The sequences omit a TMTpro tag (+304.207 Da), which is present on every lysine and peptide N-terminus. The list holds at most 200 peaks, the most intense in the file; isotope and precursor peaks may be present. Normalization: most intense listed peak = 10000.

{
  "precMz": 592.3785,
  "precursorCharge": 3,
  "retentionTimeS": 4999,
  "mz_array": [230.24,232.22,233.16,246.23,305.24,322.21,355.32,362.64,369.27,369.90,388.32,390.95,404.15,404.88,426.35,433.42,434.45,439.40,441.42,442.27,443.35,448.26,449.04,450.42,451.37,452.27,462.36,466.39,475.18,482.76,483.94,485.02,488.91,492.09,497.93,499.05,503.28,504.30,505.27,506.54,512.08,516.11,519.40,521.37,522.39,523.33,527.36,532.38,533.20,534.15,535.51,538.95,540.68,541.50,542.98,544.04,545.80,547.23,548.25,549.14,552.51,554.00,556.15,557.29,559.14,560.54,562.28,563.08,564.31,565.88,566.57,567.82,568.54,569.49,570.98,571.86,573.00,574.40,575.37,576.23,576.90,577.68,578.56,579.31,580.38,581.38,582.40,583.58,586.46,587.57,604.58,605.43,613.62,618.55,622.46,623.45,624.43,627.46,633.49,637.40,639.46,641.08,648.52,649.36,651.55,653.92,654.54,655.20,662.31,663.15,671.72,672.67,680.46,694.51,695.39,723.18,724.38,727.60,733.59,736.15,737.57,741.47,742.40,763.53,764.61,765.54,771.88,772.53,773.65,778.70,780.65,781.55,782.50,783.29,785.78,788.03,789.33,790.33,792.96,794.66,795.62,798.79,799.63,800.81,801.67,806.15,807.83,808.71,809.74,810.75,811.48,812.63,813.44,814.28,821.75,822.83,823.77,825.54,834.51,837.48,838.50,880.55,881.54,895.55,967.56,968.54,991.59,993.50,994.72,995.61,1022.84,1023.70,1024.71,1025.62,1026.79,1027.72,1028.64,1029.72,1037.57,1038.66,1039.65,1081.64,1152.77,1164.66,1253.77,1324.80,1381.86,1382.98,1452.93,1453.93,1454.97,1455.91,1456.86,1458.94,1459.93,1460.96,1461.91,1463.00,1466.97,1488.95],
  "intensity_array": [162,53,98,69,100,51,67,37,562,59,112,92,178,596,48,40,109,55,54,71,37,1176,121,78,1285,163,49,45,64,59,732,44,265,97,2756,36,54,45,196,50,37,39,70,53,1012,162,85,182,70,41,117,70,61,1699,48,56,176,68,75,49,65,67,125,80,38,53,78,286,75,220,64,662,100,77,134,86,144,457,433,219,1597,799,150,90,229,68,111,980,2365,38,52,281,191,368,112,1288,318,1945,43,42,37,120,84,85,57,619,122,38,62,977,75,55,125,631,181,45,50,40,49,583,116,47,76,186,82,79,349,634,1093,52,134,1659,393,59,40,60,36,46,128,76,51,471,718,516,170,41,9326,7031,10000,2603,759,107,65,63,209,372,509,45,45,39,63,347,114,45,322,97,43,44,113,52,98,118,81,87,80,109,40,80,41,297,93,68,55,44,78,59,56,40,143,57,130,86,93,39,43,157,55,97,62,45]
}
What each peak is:
497.93: b4++
586.46: precursor-H2O+++
627.46: b7++
541.50: b5++
781.55: y5
576.90: b6++
623.45: y3
451.37: y1
448.26: b3++
522.39: y2
663.15: b8++
694.51: y4
653.92: b8-H2O++
404.88: b2++
369.27: b1++
782.50: y5 iso1
618.55: b7-H2O++
880.55: y6
967.56: y7
624.43: y3 iso1
1038.66: y8
605.43: y3-H2O
488.91: b4-H2O++
695.39: y4 iso1
452.27: y1 iso1
523.33: y2 iso1
881.54: y6 iso1
968.54: y7 iso1
1039.65: y8 iso1
Candidate sequences:
1. KASVSATAK | 0.99
Mods: only the fixed ones
Formula: C60[13C]21H142N14[15N]6O22
Monoisotopic mass: 1774.1134 Da
Precursor error: +0.1 ppm
Cleavages seen: 8 of 8
Measured neutral mass: 1774.114 Da

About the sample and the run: Source organism: Drosophila melanogaster. Sample details: material: larval brain; extract: streptavidin pull-down of biotinylated proteins. The protease used was trypsin. Setup: Orbitrap Fusion Lumos, CID. MS2 resolution: low (0.5 m/z tolerance).